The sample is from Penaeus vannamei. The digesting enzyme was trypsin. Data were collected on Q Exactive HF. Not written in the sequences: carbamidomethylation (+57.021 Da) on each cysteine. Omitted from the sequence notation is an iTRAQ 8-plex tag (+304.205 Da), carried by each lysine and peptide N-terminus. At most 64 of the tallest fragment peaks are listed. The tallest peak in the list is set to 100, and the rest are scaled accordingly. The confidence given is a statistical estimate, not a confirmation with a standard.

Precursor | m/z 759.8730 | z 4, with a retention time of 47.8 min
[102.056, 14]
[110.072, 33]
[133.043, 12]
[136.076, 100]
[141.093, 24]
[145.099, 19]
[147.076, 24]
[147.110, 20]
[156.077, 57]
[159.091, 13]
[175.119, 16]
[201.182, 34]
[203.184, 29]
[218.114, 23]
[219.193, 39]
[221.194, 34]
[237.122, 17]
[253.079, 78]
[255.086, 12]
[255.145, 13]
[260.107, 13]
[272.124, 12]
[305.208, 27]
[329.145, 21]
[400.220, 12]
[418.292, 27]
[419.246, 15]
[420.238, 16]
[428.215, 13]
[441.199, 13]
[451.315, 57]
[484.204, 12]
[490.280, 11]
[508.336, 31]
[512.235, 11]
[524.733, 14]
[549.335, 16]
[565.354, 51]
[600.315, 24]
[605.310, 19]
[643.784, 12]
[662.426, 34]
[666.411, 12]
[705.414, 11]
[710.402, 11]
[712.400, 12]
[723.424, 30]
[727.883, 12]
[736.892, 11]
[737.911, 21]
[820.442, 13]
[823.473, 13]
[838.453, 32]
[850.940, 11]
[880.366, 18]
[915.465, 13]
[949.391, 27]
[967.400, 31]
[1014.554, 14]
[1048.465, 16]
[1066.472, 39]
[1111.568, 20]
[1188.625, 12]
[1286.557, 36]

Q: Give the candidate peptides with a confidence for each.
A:
* NADCDSVYGIVGDGVVCIDGTGGK | high, 99%

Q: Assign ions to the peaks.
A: 451.315 = y1, 508.336 = y2, 565.354 = y3, 666.411 = y4, 723.424 = y5, 838.453 = y6, 1111.568 = y8, 419.246 = b1, 605.310 = b3, 880.366 = b5, 967.400 = b6, 1066.472 = b7, 1286.557 = b9, 705.414 = y5-H2O, 820.442 = y6-H2O, 949.391 = b6-H2O, 1048.465 = b7-H2O, 272.124 = int(VGD), 329.145 = int(VGDG), 133.043 = Imm-C(cam), 136.076 = Imm-Y, 305.208 = cleaved tag

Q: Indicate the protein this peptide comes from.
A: Chymotrypsin BI (Q00871), residues 193 to 216.